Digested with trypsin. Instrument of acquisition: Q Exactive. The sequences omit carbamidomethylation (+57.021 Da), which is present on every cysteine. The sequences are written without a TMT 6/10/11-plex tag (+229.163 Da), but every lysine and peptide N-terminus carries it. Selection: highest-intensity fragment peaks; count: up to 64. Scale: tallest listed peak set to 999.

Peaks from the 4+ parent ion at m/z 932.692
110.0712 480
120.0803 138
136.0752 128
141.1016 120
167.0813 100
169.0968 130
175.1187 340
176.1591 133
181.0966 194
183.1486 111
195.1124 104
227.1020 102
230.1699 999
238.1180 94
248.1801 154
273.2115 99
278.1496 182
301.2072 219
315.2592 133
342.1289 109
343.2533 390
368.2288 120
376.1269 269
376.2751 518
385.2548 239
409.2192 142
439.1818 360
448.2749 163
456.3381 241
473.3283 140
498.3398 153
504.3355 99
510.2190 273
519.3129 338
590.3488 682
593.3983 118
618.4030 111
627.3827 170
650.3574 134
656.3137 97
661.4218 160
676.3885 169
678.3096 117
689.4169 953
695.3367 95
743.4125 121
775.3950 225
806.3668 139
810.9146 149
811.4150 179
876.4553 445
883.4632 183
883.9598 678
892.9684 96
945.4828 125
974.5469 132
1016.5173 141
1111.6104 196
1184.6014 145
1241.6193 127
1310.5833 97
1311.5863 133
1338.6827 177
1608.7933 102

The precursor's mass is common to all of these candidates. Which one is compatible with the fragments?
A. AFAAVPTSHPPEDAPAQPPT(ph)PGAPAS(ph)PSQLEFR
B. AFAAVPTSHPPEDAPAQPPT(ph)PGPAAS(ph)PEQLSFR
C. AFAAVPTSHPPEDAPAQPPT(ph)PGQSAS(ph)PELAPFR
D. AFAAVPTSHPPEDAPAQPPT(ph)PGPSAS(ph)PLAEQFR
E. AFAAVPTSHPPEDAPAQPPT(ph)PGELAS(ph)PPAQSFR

Final answer: B, AFAAVPTSHPPEDAPAQPPT(ph)PGPAAS(ph)PEQLSFR.

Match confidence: very high, 99%
Assigned peaks: 110.0712 Imm-H, 120.0803 Imm-F, 175.1187 y1+, 230.1699 intact tag, 273.2115 a1+, 301.2072 b1+, 342.1289 PED internal, 376.1269 PPT(ph) internal, 409.2192 y3+, 439.1818 PPED internal, 448.2749 b2+, 510.2190 PPEDA internal, 519.3129 b3+, 590.3488 b4+, 650.3574 y5+, 661.4218 a5+, 689.4169 b5+, 775.3950 b13++, 810.9146 b14++, 811.4150 b14++ isotope, 876.4553 y7+, 945.4828 y8-H3PO4+, 974.5469 b8+, 1016.5173 y9-H3PO4+, 1111.6104 b9+, 1184.6014 y11-H3PO4+, 1241.6193 y12-H3PO4+, 1338.6827 y13-H3PO4+